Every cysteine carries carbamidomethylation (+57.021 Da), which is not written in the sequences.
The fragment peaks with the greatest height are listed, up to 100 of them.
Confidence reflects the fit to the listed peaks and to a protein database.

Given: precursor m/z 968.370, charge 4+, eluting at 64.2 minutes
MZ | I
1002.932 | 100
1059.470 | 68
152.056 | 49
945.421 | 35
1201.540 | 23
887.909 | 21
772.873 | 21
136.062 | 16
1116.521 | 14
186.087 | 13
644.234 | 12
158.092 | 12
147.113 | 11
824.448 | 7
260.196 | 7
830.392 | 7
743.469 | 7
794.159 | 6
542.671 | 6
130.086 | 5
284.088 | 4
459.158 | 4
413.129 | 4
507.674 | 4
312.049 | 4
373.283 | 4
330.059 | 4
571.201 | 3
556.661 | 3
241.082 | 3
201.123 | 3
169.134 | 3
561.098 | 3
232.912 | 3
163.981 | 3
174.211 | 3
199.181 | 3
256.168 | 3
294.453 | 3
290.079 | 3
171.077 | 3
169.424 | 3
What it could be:
1) MES[+79.9663]EGGADDS[+79.9663]AEEGDLLDDDDNEDRGDDQLELIK: 0.90
Modified residues: phosphorylation on S3 and phosphorylation on S10
Formula: C146H230N40O77P2S
Calculated mass: 3869.4507 Da
Order not fixed by the main ion series: M1-L16, N22-D28, Q29-E31
Peaks accounted for:
| m/z | ion |
|---|---|
| 130.086 | y1-NH3+ |
| 147.113 | y1+ |
| 186.087 | int GGA |
| 260.196 | y2+ |
| 373.283 | y3+ |
| 459.158 | b4-H3PO4+ |
| 644.234 | b7-H3PO4+ |
| 743.469 | y6+ |
| 772.873 | y13++ |
| 830.392 | y14++ |
| 887.909 | y15++ |
| 945.421 | y16++ |
| 1002.932 | y17++ |
| 1059.470 | y18++ |

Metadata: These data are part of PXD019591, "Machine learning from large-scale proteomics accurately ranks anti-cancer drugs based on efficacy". The sample was prepared from Homo sapiens. Protease: trypsin. Mass spectrometer: Q Exactive Plus.